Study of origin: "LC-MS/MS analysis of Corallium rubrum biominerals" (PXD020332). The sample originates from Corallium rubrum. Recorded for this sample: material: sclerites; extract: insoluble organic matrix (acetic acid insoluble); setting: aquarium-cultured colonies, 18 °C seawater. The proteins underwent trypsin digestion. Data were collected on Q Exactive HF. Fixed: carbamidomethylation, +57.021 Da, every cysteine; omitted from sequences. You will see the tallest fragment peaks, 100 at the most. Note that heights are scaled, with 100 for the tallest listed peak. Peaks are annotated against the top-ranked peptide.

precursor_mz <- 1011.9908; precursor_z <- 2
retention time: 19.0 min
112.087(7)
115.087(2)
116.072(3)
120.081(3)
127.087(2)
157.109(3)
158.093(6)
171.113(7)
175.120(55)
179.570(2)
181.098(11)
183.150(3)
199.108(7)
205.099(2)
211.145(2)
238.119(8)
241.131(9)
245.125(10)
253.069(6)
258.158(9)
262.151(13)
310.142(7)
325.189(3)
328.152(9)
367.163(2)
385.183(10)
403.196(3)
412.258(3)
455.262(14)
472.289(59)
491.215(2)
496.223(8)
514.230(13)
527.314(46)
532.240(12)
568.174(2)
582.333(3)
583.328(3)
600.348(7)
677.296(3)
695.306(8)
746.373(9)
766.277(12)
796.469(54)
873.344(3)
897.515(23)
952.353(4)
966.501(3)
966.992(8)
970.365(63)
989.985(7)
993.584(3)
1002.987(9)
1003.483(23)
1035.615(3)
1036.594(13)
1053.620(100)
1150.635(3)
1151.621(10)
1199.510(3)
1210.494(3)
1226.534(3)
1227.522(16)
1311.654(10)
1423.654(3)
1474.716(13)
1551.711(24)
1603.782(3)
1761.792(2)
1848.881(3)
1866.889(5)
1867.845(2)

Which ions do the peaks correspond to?
y1 at 175.120, y2 at 262.151, y4 at 472.289, y5 at 600.348, y7 at 796.469, y9 at 1053.620, y9++ at 527.314, y12++ at 746.373, b2 at 205.099, b4 at 403.196, b5 at 532.240, b6 at 695.306, b8 at 970.365, b10 at 1227.522, b12 at 1423.654, b13 at 1551.711, b16 at 1848.881, y1-H2O at 157.109, y1-NH3 at 158.093, y2-NH3 at 245.125, y4-NH3 at 455.262, y5-H2O at 582.333, y5-NH3 at 583.328, y9-H2O at 1035.615, y9-NH3 at 1036.594, y10-H2O at 1150.635, y10-NH3 at 1151.621, y11-NH3 at 1311.654, y12-NH3 at 1474.716, y13-NH3 at 1603.782, b4-H2O at 385.183, b5-H2O at 514.230, b6-H2O at 677.296, b8-H2O at 952.353, b10-NH3 at 1210.494, precursor-H2O++ at 1002.987, precursor-NH3++ at 1003.483, PT-CO internal at 171.113, PT-H2O internal at 181.098, PI-CO internal at 183.150, PT internal at 199.108, PI internal at 211.145, TR internal at 258.158, PTE-H2O internal at 310.142, PVQ internal at 325.189, PTE internal at 328.152, PTEY internal at 491.215, EYCN[+0.9840] internal at 568.174, PTEYCN[+0.9840] internal at 766.277, imm. R-NH3 at 112.087, imm. F at 120.081

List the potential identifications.
FGPTEYCN[+0.9840]TRPVQPISR [99%]

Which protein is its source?
Scleritin (I1VRM5), residues 124 to 140.

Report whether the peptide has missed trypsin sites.
Zero missed sites.

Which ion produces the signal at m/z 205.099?
What appears at m/z 205.099 is b2, namely the first 2 residues (FG), charge 1+.

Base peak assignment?
The peak at m/z 1053.620 is the ion y9, which here means the last 9 residues (TRPVQPISR), charge 1+.